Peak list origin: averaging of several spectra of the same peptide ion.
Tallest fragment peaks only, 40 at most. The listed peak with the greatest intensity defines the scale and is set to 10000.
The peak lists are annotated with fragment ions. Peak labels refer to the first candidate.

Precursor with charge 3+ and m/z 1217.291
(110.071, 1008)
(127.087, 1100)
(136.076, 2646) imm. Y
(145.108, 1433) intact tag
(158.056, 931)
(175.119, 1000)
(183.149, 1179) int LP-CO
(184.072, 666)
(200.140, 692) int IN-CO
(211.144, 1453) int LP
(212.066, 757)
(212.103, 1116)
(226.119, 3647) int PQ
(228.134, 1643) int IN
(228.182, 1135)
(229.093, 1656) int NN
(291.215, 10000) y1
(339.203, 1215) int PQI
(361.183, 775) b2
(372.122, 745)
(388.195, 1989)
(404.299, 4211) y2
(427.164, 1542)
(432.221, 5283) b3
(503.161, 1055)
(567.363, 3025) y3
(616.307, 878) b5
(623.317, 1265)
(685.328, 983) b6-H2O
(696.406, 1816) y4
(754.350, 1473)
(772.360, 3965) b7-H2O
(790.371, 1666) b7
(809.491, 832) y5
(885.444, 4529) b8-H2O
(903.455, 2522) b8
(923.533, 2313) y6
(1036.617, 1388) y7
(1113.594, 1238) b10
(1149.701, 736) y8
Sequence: [iTRAQ4plex]-DTAPSSSLPLYPQINSNNNNNDIINLEYIK[iTRAQ4plex] (fairly confident)
Modified residues: an iTRAQ 4-plex tag on the N-terminus and an iTRAQ 4-plex tag on K30 | Elemental formula: C154[13C]6H253N41[15N]2O54 | Backbone bonds with an ion: 14 of 29

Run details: Origin (species): Plasmodium falciparum. The data were collected using HCD fragmentation.